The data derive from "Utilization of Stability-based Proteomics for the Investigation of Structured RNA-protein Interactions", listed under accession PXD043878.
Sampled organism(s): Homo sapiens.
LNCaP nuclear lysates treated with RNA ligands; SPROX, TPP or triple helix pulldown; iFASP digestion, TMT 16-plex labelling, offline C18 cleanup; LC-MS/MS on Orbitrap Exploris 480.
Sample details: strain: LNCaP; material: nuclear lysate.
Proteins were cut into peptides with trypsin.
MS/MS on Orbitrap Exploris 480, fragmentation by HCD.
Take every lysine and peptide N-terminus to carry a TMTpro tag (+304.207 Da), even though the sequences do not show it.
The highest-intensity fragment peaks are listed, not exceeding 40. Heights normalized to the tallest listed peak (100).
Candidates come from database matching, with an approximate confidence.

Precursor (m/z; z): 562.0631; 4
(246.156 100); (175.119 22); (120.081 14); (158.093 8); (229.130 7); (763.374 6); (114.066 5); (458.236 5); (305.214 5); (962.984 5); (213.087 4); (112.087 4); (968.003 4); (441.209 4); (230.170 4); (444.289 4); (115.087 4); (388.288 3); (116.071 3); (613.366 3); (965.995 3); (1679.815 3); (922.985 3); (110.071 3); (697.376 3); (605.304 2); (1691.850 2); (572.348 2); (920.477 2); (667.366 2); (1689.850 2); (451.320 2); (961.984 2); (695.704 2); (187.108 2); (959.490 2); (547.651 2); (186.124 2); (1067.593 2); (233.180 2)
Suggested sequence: RQQEGFKGTFPDAR
Confidence: 90%
Next best: none
Modified residues: only the fixed ones; Intensity explained: 73%; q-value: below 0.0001; Precursor neutral mass: 2244.223 Da; Order not shown by the fragments: R1-K7, G8-T9, P11-D12
Marked peaks:
(246.156 100) <y2>; (175.119 22) <y1>; (120.081 14) <Imm-F>; (158.093 8) <y1-17>; (229.130 7) <y2-17>; (763.374 6) <y7>; (114.066 5) <none>; (458.236 5) <y4>; (305.214 5) <whole tag>; (962.984 5) <none>; (213.087 4) <int PD>; (112.087 4) <Imm-R-17>; (968.003 4) <none>; (441.209 4) <y4-17>; (230.170 4) <none>; (444.289 4) <none>; (115.087 4) <none>; (388.288 3) <none>; (116.071 3) <none>; (613.366 3) <none>; (965.995 3) <none>; (1679.815 3) <none>; (922.985 3) <none>; (110.071 3) <none>; (697.376 3) <none>; (605.304 2) <y5>; (1691.850 2) <none>; (572.348 2) <b2-17>; (920.477 2) <none>; (667.366 2) <b12^3+>; (1689.850 2) <none>; (451.320 2) <none>; (961.984 2) <none>; (695.704 2) <none>; (187.108 2) <none>; (959.490 2) <none>; (547.651 2) <b9^3+>; (186.124 2) <none>; (1067.593 2) <none>; (233.180 2) <none>